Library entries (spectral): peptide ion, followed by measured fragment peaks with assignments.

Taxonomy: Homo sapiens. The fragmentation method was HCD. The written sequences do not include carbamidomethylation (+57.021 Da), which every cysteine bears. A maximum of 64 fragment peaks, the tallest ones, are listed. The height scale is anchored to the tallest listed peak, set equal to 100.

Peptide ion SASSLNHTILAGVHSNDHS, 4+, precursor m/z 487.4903
110.072: 60 <Imm-H>,
129.066: 7 <internal AG>,
129.103: 10,
131.082: 100 <a(2)>,
145.098: 16,
147.113: 9,
159.077: 45 <b(2)>,
172.116: 12,
173.093: 28,
175.119: 8,
197.129: 24 <internal TI-H2O>,
201.088: 25,
201.123: 12 <internal SL>,
204.135: 22,
215.140: 9 <internal TI>,
217.138: 54,
225.099: 7 <y(2)-H2O>,
226.120: 7,
243.110: 9 <y(2)>,
244.166: 8,
245.133: 16,
270.147: 10,
272.125: 7,
296.161: 10,
317.219: 16,
339.633: 9 <y(6)-H2O^2+>,
348.639: 30 <y(6)^2+>,
369.226: 19,
372.225: 42,
425.205: 7,
454.168: 16 <y(4)-H2O>,
462.202: 9 <y(9)^2+>,
480.282: 18,
482.311: 13,
496.240: 9,
496.996: 7,
518.747: 9 <y(10)^2+>,
538.940: 7 <y(15)^3+>,
539.262: 7,
541.203: 7 <y(5)-H2O>,
551.321: 55,
559.212: 27 <y(5)>,
561.944: 8,
567.950: 14 <y(16)^3+>,
585.291: 8,
590.958: 15,
591.293: 19,
596.962: 25 <y(17)^3+>,
600.339: 14,
662.356: 8,
678.260: 8 <y(6)-H2O>,
680.362: 20,
685.384: 7,
696.271: 24 <y(6)>,
700.347: 19,
729.379: 53 <b(15)-H2O^2+>,
751.401: 14,
753.396: 9,
773.881: 11,
799.414: 13,
842.466: 20,
852.361: 10 <y(8)>,
923.395: 10 <y(9)>,
994.533: 11
Confidence: high